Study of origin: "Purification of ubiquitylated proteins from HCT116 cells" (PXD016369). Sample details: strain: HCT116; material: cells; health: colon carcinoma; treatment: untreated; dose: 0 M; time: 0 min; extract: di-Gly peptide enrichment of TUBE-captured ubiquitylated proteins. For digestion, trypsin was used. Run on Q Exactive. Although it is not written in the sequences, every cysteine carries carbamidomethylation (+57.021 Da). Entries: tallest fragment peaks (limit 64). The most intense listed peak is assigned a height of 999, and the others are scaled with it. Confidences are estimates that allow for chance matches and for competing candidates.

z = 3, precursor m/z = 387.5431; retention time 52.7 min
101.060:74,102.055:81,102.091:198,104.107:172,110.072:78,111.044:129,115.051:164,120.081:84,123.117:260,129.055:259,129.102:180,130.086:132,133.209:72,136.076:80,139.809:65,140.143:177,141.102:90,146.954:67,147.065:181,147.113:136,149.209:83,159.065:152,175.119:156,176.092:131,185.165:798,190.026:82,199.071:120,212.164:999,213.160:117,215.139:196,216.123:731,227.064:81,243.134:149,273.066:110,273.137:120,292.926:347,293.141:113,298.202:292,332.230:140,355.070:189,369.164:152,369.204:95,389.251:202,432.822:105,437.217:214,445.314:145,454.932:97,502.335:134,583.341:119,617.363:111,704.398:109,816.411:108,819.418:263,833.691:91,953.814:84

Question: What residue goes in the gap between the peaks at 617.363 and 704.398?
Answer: Gap 87.035: serine (S), residue mass 87.032.

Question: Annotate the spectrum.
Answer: 102.055 imm. E, 129.102 y1-H2O, 130.086 y1-NH3, 147.113 y1, 185.165 a2, 213.160 b2, 389.251 y2, 502.335 y3, 617.363 y4, 704.398 y5, 819.418 y6

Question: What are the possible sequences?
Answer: VLEDSDLK[GG]K
P(correct): 99%

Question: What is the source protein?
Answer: Endoplasmic reticulum chaperone BiP (HSPA5, P11021), residues 345 to 353.

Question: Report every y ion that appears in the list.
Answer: y1, y2, y3, y4, y5 and y6.

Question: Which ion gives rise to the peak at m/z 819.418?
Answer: Ion: y6. m/z: 819.418. Corresponds to the last 6 residues (DSDLKK), charge 1+.